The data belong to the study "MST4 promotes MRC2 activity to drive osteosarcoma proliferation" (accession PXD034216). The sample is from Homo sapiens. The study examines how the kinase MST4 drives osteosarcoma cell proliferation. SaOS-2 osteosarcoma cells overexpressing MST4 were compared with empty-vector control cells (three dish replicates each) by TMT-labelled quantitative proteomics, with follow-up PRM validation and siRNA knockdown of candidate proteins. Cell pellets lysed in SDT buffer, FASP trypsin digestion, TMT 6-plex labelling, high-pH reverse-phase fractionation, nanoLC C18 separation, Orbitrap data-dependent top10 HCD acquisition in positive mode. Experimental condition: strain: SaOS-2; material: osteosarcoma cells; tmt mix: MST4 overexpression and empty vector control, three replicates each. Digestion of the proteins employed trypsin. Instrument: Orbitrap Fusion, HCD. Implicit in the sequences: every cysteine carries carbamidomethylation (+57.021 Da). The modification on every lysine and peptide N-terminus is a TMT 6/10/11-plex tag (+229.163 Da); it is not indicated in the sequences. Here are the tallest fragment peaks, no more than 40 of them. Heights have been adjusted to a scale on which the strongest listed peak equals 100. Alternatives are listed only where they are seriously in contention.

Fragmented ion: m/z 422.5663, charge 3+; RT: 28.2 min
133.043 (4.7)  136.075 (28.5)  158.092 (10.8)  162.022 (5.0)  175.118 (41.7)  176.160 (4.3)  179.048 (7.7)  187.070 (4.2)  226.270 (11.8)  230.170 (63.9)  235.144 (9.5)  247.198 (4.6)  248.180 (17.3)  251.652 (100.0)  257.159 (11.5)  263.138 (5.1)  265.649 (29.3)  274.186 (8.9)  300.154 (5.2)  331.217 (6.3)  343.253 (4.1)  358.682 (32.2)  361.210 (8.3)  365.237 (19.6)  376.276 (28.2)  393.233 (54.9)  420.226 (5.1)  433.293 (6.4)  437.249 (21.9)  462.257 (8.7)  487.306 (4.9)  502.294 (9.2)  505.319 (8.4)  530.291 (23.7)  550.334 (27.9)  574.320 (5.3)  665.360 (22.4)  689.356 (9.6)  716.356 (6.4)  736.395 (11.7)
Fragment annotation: [(136.075, "immonium Y"), (158.092, "y1-NH3"), (175.118, "y1"), (187.070, "internal-AD"), (230.170, "whole tag"), (235.144, "internal-YV-CO"), (257.159, "y2-NH3"), (263.138, "internal-YV"), (265.649, "b2++"), (274.186, "y2"), (300.154, "internal-ADL"), (358.682, "b4++"), (365.237, "a1"), (393.233, "b1"), (420.226, "y3-NH3"), (437.249, "y3"), (502.294, "a2"), (530.291, "b2"), (550.334, "y4"), (665.360, "y5"), (716.356, "b4"), (736.395, "y6")]
First choice: YHADLYVR, 99%
Modified residues: only the fixed ones
Monoisotopic mass: 1264.6767 Da
Precursor mass error: +0.3 ppm
Explained intensity: 65%
Cleavages seen: 7 of 7
Source protein: 1-acyl-sn-glycerol-3-phosphate acyltransferase delta (AGPAT4, Q9NRZ5)
Location: 249-256
Taxon: Homo sapiens
Precursor neutral mass: 1264.677 Da
Residues whose order the peaks leave open: none